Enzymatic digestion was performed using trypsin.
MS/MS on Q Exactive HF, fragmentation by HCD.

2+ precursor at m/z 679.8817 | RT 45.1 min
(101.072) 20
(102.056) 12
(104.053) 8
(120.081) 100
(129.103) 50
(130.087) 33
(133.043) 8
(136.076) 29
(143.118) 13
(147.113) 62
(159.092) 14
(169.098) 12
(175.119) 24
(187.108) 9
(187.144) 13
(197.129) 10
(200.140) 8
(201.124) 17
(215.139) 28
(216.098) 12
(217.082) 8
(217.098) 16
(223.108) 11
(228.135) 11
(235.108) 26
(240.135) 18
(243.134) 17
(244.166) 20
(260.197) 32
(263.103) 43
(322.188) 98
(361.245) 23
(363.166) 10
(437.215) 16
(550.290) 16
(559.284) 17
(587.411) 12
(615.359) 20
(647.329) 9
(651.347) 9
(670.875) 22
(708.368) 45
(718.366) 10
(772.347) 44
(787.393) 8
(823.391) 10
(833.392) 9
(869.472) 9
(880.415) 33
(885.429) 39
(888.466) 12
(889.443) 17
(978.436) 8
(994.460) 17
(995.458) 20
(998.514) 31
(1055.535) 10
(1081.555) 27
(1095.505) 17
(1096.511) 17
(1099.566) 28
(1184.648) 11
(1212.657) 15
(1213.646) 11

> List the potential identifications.
ELREEDILTLK (confident)

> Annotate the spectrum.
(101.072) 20 n/a
(102.056) 12 a1
(104.053) 8 n/a
(120.081) 100 n/a
(129.103) 50 y1-H2O
(130.087) 33 y1-NH3
(133.043) 8 n/a
(136.076) 29 n/a
(143.118) 13 n/a
(147.113) 62 y1
(159.092) 14 n/a
(169.098) 12 n/a
(175.119) 24 n/a
(187.108) 9 n/a
(187.144) 13 n/a
(197.129) 10 n/a
(200.140) 8 n/a
(201.124) 17 n/a
(215.139) 28 a2
(216.098) 12 n/a
(217.082) 8 n/a
(217.098) 16 n/a
(223.108) 11 n/a
(228.135) 11 n/a
(235.108) 26 n/a
(240.135) 18 n/a
(243.134) 17 b2
(244.166) 20 n/a
(260.197) 32 y2
(263.103) 43 n/a
(322.188) 98 n/a
(361.245) 23 y3
(363.166) 10 n/a
(437.215) 16 n/a
(550.290) 16 b9++
(559.284) 17 n/a
(587.411) 12 y5
(615.359) 20 y10++
(647.329) 9 n/a
(651.347) 9 n/a
(670.875) 22 p-H2O++
(708.368) 45 n/a
(718.366) 10 n/a
(772.347) 44 b6
(787.393) 8 n/a
(823.391) 10 n/a
(833.392) 9 n/a
(869.472) 9 n/a
(880.415) 33 n/a
(885.429) 39 b7
(888.466) 12 n/a
(889.443) 17 n/a
(978.436) 8 n/a
(994.460) 17 n/a
(995.458) 20 n/a
(998.514) 31 b8
(1055.535) 10 n/a
(1081.555) 27 b9-H2O
(1095.505) 17 n/a
(1096.511) 17 n/a
(1099.566) 28 b9
(1184.648) 11 a10
(1212.657) 15 b10
(1213.646) 11 n/a

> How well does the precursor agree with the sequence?
The m/z calculates to 679.8799, so the error is +2.6 ppm.

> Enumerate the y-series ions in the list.
y1, y2, y3, y5 and y10.

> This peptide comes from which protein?
Uncharacterized protein LOC116304714 (LOC116304714, A0A6P8ITV1, Actinia tenebrosa), residues 408 to 418.

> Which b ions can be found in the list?
b2, b6, b7, b8, b9 and b10.